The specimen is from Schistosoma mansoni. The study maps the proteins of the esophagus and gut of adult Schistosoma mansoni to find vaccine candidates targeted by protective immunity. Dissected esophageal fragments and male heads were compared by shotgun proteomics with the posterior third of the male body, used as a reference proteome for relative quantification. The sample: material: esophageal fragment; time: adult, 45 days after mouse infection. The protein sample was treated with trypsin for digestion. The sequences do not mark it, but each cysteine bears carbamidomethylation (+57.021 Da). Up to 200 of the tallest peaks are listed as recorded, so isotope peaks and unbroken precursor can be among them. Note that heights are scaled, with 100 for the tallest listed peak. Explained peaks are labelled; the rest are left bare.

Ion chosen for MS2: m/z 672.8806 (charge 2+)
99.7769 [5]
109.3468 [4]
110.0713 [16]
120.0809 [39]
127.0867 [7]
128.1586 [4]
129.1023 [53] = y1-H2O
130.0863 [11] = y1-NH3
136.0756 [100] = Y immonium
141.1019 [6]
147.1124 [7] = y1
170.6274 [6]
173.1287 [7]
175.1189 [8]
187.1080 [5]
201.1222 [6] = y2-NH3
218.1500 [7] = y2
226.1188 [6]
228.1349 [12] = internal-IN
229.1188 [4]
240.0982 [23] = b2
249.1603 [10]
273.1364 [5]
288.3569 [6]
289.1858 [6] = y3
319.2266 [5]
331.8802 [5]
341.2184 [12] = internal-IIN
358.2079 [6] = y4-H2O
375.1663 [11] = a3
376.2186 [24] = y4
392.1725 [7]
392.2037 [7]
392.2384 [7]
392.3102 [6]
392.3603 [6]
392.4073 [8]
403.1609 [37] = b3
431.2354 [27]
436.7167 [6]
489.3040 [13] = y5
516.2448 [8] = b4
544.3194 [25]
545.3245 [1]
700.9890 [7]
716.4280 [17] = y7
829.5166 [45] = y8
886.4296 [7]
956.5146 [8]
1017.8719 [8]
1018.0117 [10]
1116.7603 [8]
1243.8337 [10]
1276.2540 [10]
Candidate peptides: {"(-17.03)-QQYIINILSAAK": "confident, 99%"}
Calculated mass: 1343.7449 Da
Precursor mass error: +1.3 ppm
Explained intensity: 56%
Bond coverage: 9 of 11
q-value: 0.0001
From protein: SH3 domain-binding glutamic acid-rich-like protein (G4M0V9)
Protein's organism: Schistosoma mansoni